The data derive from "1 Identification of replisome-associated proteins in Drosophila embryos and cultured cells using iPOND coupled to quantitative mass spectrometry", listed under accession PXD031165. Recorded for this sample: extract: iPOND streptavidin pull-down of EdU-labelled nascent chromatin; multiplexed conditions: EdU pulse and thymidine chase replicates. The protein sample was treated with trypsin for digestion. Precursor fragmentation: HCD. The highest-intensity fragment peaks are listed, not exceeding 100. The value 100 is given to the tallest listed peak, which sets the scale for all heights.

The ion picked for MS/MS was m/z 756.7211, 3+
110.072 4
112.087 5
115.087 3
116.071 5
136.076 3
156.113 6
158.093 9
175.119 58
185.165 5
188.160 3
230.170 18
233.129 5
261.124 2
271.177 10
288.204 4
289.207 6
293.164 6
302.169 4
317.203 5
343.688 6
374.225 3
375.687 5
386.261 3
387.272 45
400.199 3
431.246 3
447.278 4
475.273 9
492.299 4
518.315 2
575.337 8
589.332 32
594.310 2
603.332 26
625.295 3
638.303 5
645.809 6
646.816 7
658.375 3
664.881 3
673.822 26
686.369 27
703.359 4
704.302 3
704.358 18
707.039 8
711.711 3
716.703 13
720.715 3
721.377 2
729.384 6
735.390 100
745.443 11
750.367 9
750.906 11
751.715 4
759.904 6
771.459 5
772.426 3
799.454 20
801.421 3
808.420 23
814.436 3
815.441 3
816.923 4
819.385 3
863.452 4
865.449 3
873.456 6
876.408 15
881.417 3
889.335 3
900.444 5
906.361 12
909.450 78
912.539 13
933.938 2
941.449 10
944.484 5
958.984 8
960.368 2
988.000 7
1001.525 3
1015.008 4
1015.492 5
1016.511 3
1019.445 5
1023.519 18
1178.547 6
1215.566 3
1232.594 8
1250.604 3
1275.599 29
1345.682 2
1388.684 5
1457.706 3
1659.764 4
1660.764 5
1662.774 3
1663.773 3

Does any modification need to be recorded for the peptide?
Yes, this peptide carries a TMT 6/10/11-plex tag on the N-terminus and oxidation on M5.

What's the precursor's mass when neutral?
With 1.00728 as the proton mass, (m/z − 1.00728) × 3 = 2267.141 Da.

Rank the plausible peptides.
(+229.16)-SGTQM(+15.99)ILPYRGDDSDVIR
Match probability: 99%
Other possibilities: nothing close

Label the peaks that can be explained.
112.087,Imm-R-NH3
136.076,Imm-Y
158.093,y(1)-NH3
175.119,y(1)
230.170,cleaved tag
271.177,y(2)-NH3
288.204,y(2)
289.207,a(1)
317.203,b(1)
374.225,b(2)
387.272,y(3)
447.278,a(3)
475.273,b(3)
575.337,a(4)
589.332,y(5)
603.332,b(4)
638.303,y(11)-NH3++
646.816,y(11)++
686.369,b(5)-CH4SO
703.359,y(12)++
704.302,internal PYRGDD
704.358,y(6)
735.390,precursor-CH4SO+++
750.367,b(5)
759.904,y(13)++
799.454,b(6)-CH4SO
819.385,y(7)
863.452,b(6)
876.408,y(8)
912.539,b(7)-CH4SO
941.449,b(15)++
1178.547,y(10)-NH3
1275.599,y(11)-NH3
1388.684,y(12)-NH3

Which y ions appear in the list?
y1, y2, y3, y5, y6, y7, y8, y11, y12 and y13.

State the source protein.
NADH dehydrogenase [ubiquinone] 1 alpha subcomplex subunit 9, mitochondrial (CG6020-RA, A0A024E3A5), residues 86 to 103 (other genes whose proteins hold it: 1).

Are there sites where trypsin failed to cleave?
1: after R10.

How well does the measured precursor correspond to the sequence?
We calculate m/z 756.7212, so the error is -0.2 ppm.